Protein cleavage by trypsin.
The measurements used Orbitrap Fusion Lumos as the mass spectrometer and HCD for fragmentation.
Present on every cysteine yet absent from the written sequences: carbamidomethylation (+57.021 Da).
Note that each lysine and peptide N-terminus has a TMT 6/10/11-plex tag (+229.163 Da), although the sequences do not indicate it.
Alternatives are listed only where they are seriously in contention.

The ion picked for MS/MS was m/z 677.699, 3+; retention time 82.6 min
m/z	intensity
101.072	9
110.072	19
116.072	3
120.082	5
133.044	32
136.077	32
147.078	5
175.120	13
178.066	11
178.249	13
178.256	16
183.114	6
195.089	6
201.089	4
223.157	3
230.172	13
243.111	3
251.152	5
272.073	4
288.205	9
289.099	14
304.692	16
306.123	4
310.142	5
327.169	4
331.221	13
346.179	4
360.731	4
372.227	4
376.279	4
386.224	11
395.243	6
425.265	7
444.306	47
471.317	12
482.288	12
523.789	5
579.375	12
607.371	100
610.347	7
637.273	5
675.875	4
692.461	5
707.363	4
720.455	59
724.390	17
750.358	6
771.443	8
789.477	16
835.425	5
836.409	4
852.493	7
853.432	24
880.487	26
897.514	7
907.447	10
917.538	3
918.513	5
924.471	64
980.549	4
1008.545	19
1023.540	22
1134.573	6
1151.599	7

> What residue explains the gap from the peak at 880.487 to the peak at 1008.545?
A difference of 128.058 is observed; it matches glutamine (Q), residue mass 128.059.

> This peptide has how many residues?
It contains 15 residues.

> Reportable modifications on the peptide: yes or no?
No, nothing to report.

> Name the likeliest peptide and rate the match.
TLYLCQVAENQGHLR (confidence 99%)

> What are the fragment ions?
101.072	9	Q immonium
110.072	19	H immonium
116.072	3	unassigned
120.082	5	unassigned
133.044	32	C(cam) immonium
136.077	32	Y immonium
147.078	5	unassigned
175.120	13	y1
178.066	11	unassigned
178.249	13	unassigned
178.256	16	unassigned
183.114	6	unassigned
195.089	6	int. GH
201.089	4	int. AE
223.157	3	int. HL-CO
230.172	13	tag ion
243.111	3	int. NQ
251.152	5	int. HL
272.073	4	unassigned
288.205	9	y2
289.099	14	int. CQ
304.692	16	unassigned
306.123	4	unassigned
310.142	5	unassigned
327.169	4	unassigned
331.221	13	b1
346.179	4	unassigned
360.731	4	unassigned
372.227	4	unassigned
376.279	4	unassigned
386.224	11	unassigned
395.243	6	unassigned
425.265	7	y3
444.306	47	b2
471.317	12	unassigned
482.288	12	y4
523.789	5	unassigned
579.375	12	a3
607.371	100	b3
610.347	7	y5
637.273	5	unassigned
675.875	4	unassigned
692.461	5	a4
707.363	4	y6-NH3
720.455	59	b4
724.390	17	y6
750.358	6	unassigned
771.443	8	unassigned
789.477	16	unassigned
835.425	5	y7-H2O
836.409	4	y7-NH3
852.493	7	a5
853.432	24	y7
880.487	26	b5
897.514	7	unassigned
907.447	10	y8-NH3
917.538	3	unassigned
918.513	5	unassigned
924.471	64	y8
980.549	4	a6
1008.545	19	b6
1023.540	22	y9
1134.573	6	y10-NH3
1151.599	7	y10

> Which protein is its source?
tRNA pseudouridine synthase A (truA, B8FTY6), residues 174 to 188.

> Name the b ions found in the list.
b1, b2, b3, b4, b5 and b6.

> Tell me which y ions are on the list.
y1, y2, y3, y4, y5, y6, y7, y8, y9 and y10.

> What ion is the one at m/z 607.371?
The peak at m/z 607.371 belongs to b3, i.e. the first 3 residues (TLY), charge 1+.